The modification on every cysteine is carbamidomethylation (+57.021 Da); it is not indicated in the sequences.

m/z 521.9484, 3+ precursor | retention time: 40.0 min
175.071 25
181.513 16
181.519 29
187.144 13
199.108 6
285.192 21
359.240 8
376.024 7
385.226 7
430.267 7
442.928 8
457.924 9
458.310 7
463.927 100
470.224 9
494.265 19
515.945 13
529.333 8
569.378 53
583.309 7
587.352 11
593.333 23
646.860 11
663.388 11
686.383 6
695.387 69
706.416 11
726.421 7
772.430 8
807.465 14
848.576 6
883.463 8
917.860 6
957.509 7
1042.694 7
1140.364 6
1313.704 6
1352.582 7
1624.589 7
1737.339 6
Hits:
1. SSPEDKLTLVSM[+15.9949]LK 0.90
Modified residues: oxidation on M12
Calculated monoisotopic mass: 1562.8226 Da
Error: +0.5 ppm
Matched intensity: 55%
Backbone bonds with an ion: 6 of 13
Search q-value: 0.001
Observed mass: 1562.823 Da
Order taken from the database: E4-L7, S11-K14
Assignments:
175.071  b2
430.267  y4-CH4SO
463.927  y12+++
470.224  internal PEDK
494.265  y4
515.945  prec-H2O+++
529.333  y5-CH4SO
583.309  internal PEDKL
593.333  y5
646.860  y11++
663.388  y12-CH4SO++
686.383  y12-H2O++
695.387  y12++
706.416  y6
807.465  y7

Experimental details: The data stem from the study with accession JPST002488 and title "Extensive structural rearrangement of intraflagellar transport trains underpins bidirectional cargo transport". Origin (species): Chlamydomonas reinhardtii. Sample conditions: strain: CC-4422 (dhc1b-3, mt+); genotype: dhc1b-3 temperature-sensitive dynein-2 heavy chain mutant; material: cilia; treatment: 34 °C for 10 hours, in situ DSSO cross-linking; medium: Tris-acetate-phosphate (TAP); extract: DSSO cross-linked peptides, size exclusion chromatography fraction; fraction: SEC C4. The protease here was trypsin. The mass spectrometer was Orbitrap Eclipse.